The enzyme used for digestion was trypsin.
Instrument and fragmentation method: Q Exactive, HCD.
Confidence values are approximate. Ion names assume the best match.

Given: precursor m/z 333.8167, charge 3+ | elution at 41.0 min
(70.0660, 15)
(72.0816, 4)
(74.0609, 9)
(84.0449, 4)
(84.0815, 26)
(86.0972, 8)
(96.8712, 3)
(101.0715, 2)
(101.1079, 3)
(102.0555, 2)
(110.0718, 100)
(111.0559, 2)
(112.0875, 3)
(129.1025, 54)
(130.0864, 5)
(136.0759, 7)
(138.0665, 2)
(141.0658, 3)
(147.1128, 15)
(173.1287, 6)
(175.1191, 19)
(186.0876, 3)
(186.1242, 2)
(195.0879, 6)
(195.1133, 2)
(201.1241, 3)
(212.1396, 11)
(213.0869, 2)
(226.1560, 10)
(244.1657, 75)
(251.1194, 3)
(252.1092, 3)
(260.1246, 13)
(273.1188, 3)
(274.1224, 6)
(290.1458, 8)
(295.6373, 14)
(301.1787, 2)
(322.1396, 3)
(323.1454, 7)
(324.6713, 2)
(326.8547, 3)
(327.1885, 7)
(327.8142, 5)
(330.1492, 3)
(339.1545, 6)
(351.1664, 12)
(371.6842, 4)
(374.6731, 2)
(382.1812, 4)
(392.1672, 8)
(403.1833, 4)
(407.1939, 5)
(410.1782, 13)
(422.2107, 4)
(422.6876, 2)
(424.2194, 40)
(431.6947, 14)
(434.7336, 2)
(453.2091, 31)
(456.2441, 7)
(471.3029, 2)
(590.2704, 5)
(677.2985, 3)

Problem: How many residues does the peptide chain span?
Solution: The peptide is 9 residues long.

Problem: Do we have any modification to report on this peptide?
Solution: Nope.

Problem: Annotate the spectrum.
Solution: 175.1191: y1 | 290.1458: y2 | 453.2091: y3 | 590.2704: y4 | 295.6373: y4²⁺ | 677.2985: y5 | 339.1545: y5²⁺ | 374.6731: y6²⁺ | 403.1833: y7²⁺ | 431.6947: y8²⁺ | 195.0879: b2 | 252.1092: b3 | 323.1454: b4 | 410.1782: b5 | 274.1224: b6²⁺ | 273.1188: y2-NH3 | 330.1492: y5-H2O²⁺ | 422.6876: y8-H2O²⁺ | 392.1672: b5-H2O | 382.1812: a5 | 327.8142: p-H2O³⁺ | 186.0876: int(GGA) | 110.0718: immonium H | 112.0875: immonium R-NH3 | 136.0759: immonium Y

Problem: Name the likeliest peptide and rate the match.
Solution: HGGASHYDR
Reliability: probable
Other contenders: none

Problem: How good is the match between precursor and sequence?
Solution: Theoretical m/z = 333.8179, thus error = -3.6 ppm.

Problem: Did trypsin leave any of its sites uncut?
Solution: Missed sites: 0.

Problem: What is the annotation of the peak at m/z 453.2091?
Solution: You are looking at y3 at m/z 453.2091, which corresponds to the last 3 residues (YDR), charge 1+.